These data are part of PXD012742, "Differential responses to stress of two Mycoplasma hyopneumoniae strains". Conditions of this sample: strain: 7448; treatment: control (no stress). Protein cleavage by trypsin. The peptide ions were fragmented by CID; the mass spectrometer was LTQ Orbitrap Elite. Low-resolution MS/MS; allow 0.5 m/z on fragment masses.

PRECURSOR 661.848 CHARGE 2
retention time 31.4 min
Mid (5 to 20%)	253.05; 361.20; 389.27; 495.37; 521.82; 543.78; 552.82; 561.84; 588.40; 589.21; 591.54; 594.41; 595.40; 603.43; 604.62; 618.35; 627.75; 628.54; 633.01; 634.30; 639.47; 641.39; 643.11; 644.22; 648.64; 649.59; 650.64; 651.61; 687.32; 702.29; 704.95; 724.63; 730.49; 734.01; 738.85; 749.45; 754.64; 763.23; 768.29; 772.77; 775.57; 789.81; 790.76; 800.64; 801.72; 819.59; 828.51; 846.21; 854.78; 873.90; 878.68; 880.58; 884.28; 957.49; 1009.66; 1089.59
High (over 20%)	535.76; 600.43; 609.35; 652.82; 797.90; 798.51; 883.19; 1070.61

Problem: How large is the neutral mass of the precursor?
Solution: 1321.681 Da, found by subtracting 1.00728 from the m/z and multiplying the difference by 2.

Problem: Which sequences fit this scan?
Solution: SLLEKQEELFS
Probability: 0.99

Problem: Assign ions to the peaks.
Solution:
253.05,y2
495.37,y4
535.76,b9++
561.84,y9++
609.35,b10++ or y10-H2O++
618.35,y10++
652.82,precursor-H2O++
828.51,b7
880.58,y7
957.49,b8
1009.66,y8
1070.61,b9